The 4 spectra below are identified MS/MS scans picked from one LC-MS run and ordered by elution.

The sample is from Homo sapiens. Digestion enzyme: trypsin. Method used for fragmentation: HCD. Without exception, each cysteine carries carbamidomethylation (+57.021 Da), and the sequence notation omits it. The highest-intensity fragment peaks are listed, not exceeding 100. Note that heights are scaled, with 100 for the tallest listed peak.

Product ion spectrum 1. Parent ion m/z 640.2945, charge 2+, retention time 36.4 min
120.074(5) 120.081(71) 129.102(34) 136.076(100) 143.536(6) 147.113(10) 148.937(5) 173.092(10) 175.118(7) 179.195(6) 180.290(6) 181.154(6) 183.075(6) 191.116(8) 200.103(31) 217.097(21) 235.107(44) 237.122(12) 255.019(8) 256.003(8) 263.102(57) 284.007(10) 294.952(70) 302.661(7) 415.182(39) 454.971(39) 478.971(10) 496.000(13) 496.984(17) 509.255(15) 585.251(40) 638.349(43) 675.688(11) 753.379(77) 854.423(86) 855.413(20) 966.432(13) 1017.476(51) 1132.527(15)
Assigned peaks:
y1: 147.11
y5: 638.35
y6: 753.38
y7: 854.42
y8: 1017.48
y9: 1132.53
b2: 263.10
y1-H2O: 129.10
a2: 235.11
immonium F: 120.08
immonium Y: 136.08
Candidate sequences:
1. FDYTN[Deamidated]SEFKK (prob. 99%)
Calculated monoisotopic mass: 1278.5768 Da; Explained intensity: 57%; Protein match: Cytochrome P450 2U1 (CYP2U1, Q7Z449); Protein positions: 241-250; Order taken from the database: S6-K9

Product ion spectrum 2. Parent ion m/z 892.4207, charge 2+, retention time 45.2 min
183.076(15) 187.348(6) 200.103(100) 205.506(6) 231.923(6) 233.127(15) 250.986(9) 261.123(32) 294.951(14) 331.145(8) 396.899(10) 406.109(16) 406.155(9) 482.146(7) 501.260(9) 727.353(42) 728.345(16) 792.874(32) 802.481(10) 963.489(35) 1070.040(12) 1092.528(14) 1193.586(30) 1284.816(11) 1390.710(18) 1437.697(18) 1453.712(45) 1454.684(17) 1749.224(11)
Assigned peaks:
y8: 963.49
y9: 1092.53
y10: 1193.59
y12: 1453.71
y12 2+: 727.35
y13 2+: 792.87
b2: 200.10
b3: 331.15
b2-NH3: 183.08
internal-PY-CO: 233.13
internal-PY: 261.12
Candidate sequences:
1. AQMPYTEATIM[Oxidation]EVQR (prob. 90%)
Calculated monoisotopic mass: 1782.8281 Da; Explained intensity: 64%; Protein match: Cytochrome P450 2U1 (CYP2U1, Q7Z449); Protein positions: 398-412; Order taken from the database: A1-Q2, P4-Y5, A8-R15

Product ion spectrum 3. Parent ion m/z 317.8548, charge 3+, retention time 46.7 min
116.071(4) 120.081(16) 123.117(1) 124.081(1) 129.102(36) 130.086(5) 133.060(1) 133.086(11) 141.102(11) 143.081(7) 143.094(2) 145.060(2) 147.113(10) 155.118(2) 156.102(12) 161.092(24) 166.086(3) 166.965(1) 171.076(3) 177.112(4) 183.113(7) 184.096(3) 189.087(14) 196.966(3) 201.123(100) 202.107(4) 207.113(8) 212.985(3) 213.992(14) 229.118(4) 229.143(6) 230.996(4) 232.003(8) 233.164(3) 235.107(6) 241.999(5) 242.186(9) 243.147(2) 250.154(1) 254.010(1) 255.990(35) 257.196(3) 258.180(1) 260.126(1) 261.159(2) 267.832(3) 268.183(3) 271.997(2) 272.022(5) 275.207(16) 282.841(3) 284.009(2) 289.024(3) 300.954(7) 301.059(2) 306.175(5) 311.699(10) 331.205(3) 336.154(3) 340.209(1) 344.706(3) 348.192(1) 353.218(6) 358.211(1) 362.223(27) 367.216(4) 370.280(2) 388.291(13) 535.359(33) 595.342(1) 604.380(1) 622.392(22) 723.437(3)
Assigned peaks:
y1: 147.11
y2: 275.21
y3: 388.29
y4: 535.36
y4 2+: 268.18
y5: 622.39
y5 2+: 311.70
y6: 723.44
y6 2+: 362.22
b2: 229.12
y1-H2O: 129.10
y1-NH3: 130.09
y2-H2O: 257.20
y2-NH3: 258.18
y3-H2O: 370.28
y5-H2O: 604.38
y6-H2O 2+: 353.22
a2: 201.12
internal-TS-CO: 161.09
internal-TS-H2O: 171.08
internal-TS: 189.09
internal-SF-CO: 207.11
internal-FL-CO: 233.16
internal-SF: 235.11
internal-LK: 242.19
internal-FL: 261.16
internal-TSF: 336.15
internal-SFL: 348.19
immonium F: 120.08
Candidate sequences:
1. DITSFLKK (prob. 99%)
Calculated monoisotopic mass: 950.5437 Da; Explained intensity: 65%; Protein match: Cytochrome P450 2U1 (CYP2U1, Q7Z449); Protein positions: 293-300; Order taken from the database: D1-I2

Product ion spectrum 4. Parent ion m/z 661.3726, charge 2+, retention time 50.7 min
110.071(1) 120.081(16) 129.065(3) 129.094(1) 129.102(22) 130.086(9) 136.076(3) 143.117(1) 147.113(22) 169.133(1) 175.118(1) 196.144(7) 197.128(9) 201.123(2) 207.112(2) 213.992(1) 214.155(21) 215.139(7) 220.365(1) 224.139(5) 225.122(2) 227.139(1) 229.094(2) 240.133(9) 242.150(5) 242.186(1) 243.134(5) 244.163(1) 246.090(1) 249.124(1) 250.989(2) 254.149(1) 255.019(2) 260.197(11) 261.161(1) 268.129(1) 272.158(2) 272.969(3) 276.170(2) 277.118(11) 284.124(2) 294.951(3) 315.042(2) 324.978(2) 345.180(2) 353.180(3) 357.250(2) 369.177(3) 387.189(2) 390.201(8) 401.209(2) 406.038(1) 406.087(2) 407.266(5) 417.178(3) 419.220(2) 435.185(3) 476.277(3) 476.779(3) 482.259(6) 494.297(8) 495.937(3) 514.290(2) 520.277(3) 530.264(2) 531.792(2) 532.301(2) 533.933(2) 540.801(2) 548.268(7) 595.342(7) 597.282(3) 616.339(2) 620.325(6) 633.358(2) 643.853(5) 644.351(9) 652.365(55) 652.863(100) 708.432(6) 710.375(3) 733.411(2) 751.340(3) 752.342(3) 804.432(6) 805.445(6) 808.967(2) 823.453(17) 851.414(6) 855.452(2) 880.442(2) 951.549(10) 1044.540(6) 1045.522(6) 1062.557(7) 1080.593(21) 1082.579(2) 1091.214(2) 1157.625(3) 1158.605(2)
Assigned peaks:
y1: 147.11
y2: 260.20
y3: 407.27
y4: 494.30
y5: 595.34
y6: 708.43
y7: 823.45
y8: 951.55
y8 2+: 476.28
y9: 1080.59
y9 2+: 540.80
b2: 242.15
b9: 1062.56
y1-H2O: 129.10
y1-NH3: 130.09
y2-H2O: 242.19
y7-H2O: 805.45
y9-H2O 2+: 531.79
b2-H2O: 224.14
b2-NH3: 225.12
b3-H2O: 353.18
b4-NH3: 482.26
b5-NH3: 597.28
b6-NH3: 710.38
b9-H2O: 1044.54
b9-NH3: 1045.52
b10-H2O: 1157.63
b10-NH3: 1158.61
a2: 214.16
precursor-H2O 2+: 652.37
precursor-NH3 2+: 652.86
internal-IT-H2O: 197.13
internal-IT: 215.14
internal-IE: 243.13
internal-FL: 261.16
immonium F: 120.08
y8 2+ M+1: 476.78
Candidate sequences:
1. QIEKDITSFLK (prob. 99%)
Calculated monoisotopic mass: 1320.7289 Da; Explained intensity: 70%; Protein match: Cytochrome P450 2U1 (CYP2U1, Q7Z449); Protein positions: 289-299; Order taken from the database: Q1-I2